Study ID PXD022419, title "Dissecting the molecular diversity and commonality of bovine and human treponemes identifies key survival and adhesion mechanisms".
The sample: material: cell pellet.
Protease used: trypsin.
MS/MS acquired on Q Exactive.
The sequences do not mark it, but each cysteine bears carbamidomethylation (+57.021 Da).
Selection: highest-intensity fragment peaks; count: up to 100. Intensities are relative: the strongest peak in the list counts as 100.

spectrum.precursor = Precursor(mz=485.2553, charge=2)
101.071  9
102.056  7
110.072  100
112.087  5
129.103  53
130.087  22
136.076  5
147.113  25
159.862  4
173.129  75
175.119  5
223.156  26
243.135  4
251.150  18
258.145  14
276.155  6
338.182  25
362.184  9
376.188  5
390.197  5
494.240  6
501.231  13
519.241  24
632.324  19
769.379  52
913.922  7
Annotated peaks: 147.113 (y1) | 276.155 (y2) | 390.197 (y3) | 519.241 (y4) | 632.324 (y5) | 769.379 (y6) | 338.182 (b3) | 129.103 (y1-H2O) | 130.087 (y1-NH3) | 258.145 (y2-H2O) | 501.231 (y4-H2O) | 376.188 (y6-H2O++) | 173.129 (a2) | 223.156 (internal HI-CO) | 243.135 (internal IE) | 251.150 (internal HI) | 102.056 (imm(E)) | 110.072 (imm(H))
Top candidate: TVHIENEK 99%
Modified residues: none | Calculated monoisotopic mass: 968.4927 Da | Share of listed intensity explained: 91% | Bond coverage: 6 of 7 | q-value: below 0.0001 | Protein: Nucleotide sugar dehydrogenase (wbpA, A0A0B7GPC0) | Order not shown by the fragments: T1-V2